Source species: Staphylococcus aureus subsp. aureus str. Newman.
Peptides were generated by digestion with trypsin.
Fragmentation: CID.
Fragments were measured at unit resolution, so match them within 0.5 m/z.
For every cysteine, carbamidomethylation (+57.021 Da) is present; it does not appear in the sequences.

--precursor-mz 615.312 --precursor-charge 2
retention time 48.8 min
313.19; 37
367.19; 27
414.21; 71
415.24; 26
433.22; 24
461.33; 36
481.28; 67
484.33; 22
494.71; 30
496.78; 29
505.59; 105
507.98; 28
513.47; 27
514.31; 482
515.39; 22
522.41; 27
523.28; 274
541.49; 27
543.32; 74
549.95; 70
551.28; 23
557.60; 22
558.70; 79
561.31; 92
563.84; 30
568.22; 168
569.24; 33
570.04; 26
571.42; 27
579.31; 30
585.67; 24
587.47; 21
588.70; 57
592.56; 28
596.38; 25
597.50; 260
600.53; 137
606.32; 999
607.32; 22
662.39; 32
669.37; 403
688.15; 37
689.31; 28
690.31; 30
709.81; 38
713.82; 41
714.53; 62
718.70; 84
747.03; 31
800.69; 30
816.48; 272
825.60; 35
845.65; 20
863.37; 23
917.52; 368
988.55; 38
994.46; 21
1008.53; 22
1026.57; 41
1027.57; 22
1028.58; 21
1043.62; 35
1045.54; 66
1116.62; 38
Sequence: LAQTFTSNYGK [0.99]
Chemical formula: C55H84N14O18; Calculated mass: 1228.6088 Da; Intensity explained: 67%; Bonds covered: 9 of 10; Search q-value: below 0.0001; Protein: Amino acid ABC transporter, amino acid-binding protein (NWMN_2313, A0A0H3KAB2); Location: 143-153; Measured neutral mass: 1228.609 Da; Stretches of unproven order: G10-K11
Assignments:
313.19  b3
367.19  y3
414.21  b4
415.24  b4 isotope
481.28  y4
514.31  y9-H2O++
523.28  y9++
543.32  b5-H2O
551.28  y5-NH3
561.31  b5
568.22  y5
569.24  y5 isotope
606.32  parent-H2O++
662.39  b6
669.37  y6
816.48  y7
863.37  b8
917.52  y8
1008.53  b9-H2O
1026.57  b9
1045.54  y9
1116.62  y10